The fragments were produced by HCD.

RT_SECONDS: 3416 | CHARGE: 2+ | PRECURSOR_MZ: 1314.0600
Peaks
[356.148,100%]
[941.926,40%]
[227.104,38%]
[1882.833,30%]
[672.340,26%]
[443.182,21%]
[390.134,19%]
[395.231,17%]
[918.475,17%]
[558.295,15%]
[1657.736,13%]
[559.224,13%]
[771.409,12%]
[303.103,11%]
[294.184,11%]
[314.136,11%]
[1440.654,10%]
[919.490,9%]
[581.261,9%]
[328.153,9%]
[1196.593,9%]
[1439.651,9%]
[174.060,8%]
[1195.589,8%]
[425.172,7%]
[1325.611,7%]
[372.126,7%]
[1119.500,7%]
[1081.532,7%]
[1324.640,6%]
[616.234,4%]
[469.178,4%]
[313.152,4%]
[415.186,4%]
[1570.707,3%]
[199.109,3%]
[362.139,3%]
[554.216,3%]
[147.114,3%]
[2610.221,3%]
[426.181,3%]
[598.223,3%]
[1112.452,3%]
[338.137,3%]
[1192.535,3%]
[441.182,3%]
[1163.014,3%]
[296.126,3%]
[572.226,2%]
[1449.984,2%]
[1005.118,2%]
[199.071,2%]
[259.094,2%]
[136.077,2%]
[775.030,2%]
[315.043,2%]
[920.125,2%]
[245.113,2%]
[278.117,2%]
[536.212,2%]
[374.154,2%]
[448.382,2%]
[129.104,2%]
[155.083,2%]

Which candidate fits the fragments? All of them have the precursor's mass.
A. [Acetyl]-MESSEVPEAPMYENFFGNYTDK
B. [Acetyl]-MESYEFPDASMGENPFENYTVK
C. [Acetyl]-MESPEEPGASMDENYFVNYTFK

C.

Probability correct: 99%
Fragment assignments: y1-H2O 129.104, immonium Y 136.077, y1 147.114, internal-PG 155.083, b1 174.060, internal-PE-CO 199.109, internal-PE 227.104, internal-EE 259.094, internal-NY 278.117, y2 294.184, internal-ESP-H2O 296.126, b2 303.103, internal-PGAS 313.152, internal-ESP 314.136, internal-PEE-H2O 338.137, internal-PEE 356.148, a3 362.139, b3-H2O 372.126, b3 390.134, y3 395.231, internal-ESPE 443.182, b4-H2O 469.178, y4 558.295, internal-PGASMD 559.224, internal-PEEPGA 581.261, b5-H2O 598.223, b5 616.234, y5 672.340, y6 771.409, y7 918.475, y16 2+ 941.926, y8 1081.532, y19 2+ 1119.500, y20 2+ 1163.014, y9 1195.589, y9 isotope 1196.593, y10 1324.640, y11 1439.651, y11 isotope 1440.654, y12 1570.707, y13 1657.736, y16 1882.833